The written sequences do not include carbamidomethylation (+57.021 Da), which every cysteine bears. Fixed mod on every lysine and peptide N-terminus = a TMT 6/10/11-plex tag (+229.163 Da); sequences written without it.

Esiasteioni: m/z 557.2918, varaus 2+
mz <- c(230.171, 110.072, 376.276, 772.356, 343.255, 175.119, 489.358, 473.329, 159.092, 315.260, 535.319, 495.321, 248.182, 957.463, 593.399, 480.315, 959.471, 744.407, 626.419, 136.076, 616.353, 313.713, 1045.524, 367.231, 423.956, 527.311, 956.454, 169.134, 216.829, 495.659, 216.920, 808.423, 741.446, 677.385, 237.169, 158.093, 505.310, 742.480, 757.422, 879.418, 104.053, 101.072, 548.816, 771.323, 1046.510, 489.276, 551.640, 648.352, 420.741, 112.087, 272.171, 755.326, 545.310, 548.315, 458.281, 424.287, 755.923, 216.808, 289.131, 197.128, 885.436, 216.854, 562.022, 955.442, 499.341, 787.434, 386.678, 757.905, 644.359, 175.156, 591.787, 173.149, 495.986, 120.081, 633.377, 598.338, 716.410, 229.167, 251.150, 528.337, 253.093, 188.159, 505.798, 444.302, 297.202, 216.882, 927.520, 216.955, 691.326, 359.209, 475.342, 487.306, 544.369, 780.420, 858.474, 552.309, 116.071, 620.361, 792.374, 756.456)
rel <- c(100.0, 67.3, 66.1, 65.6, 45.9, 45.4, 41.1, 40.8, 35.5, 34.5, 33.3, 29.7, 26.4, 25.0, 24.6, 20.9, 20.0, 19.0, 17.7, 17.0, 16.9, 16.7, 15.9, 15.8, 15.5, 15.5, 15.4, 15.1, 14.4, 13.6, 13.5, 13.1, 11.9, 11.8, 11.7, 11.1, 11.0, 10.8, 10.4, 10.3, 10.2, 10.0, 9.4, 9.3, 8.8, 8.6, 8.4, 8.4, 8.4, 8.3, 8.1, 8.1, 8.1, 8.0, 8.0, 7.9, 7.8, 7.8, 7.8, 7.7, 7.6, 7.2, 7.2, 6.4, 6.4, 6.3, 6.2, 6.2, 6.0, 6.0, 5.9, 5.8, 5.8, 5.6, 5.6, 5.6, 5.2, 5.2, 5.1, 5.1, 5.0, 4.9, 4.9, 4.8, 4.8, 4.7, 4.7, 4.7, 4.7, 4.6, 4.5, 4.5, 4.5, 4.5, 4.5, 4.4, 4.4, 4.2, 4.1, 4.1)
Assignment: LGGYGMMR
Probability correct: 90%
Elemental formula: C45[13C]4H81N12[15N]O12S2 | Monoisotopic mass: 1112.5674 Da | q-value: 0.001 | Measured neutral mass: 1112.569 Da | Residues whose order the peaks leave open: G2-Y4
Fragment annotation: whole tag = 230.171; b1 = 343.255; y1 = 175.119; a1 = 315.260; imm(Y) = 136.076; b6 = 808.423; b5 = 677.385; y1-NH3 = 158.093; imm(M) = 104.053; y7 = 771.323; imm(R-NH3) = 112.087; y2-NH3 = 289.131; b4 = 620.361
Likely interfering peptide: EVSAQWDHLK (3+), giving y1 = 376.276; b2 = 458.281; y2 = 489.358; b4 = 616.353; y3 = 626.419; y4 = 741.446; b5 = 744.407; y5 = 927.520

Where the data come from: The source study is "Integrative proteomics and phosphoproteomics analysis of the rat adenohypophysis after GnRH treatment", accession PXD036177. Derived from Rattus norvegicus. Conditions of this sample: material: adenohypophysis; multiplexed conditions: negative control and GnRH (gonadorelin) treated. The protease used was trypsin. The mass spectrometer used was Q Exactive HF, with HCD as the fragmentation method.